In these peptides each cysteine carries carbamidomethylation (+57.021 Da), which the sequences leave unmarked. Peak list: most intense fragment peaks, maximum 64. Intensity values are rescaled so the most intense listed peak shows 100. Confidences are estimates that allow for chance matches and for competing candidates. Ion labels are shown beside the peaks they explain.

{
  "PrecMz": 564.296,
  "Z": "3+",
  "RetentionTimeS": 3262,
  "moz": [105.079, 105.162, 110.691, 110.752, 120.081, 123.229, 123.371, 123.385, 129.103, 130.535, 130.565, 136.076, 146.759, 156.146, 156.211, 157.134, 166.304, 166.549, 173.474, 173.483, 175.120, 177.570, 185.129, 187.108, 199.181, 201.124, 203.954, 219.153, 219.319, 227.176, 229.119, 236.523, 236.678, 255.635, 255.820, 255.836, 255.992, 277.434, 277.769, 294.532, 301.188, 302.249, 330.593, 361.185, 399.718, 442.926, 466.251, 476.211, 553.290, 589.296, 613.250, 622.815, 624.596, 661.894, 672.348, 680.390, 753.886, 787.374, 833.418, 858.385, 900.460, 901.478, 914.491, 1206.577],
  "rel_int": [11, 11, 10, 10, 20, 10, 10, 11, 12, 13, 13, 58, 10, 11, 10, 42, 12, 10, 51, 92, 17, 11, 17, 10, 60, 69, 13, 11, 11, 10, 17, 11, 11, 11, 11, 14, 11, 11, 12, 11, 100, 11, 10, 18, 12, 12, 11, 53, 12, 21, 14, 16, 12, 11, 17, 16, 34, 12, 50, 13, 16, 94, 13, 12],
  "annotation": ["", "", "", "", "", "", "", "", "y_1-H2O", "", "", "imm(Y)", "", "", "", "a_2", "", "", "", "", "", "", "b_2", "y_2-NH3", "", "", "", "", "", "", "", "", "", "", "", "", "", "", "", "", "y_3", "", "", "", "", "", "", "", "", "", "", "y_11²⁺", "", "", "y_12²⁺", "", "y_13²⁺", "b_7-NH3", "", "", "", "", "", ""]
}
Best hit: LAYVDQNRESLTPGK, 90%
Formula: C73H119N21O25
Calculated mass: 1689.8686 Da
Protein match: Energy-dependent translational throttle protein EttA (ettA, Q728L7)
Neutral mass: 1689.866 Da
Apparently also in the isolation window: DLQEDKEPFIDADR, 3+, precursor 564.27. Ions: y_1 175.120, b_2 229.119, y_3 361.185, y_4 476.211, y_5 589.296, y_7 833.418, b_7 858.385

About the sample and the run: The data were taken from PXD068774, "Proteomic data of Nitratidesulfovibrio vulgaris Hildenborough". Sample species: Nitratidesulfovibrio vulgaris str. Hildenborough. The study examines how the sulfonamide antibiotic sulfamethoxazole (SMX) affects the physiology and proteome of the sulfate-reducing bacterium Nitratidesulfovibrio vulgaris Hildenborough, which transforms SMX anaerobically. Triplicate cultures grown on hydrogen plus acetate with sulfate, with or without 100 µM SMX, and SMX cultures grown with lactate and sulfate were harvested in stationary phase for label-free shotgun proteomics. Sample details: strain: Hildenborough DSM 644; material: whole cell pellet; treatment: no sulfamethoxazole; dose: 0 µM; medium: hydrogen, acetate, sulfate; time: day 31, late stationary phase; extract: tryptic digest of crude extract. Enzymatic digestion was performed using trypsin. MS/MS on Orbitrap Fusion, fragmentation by HCD.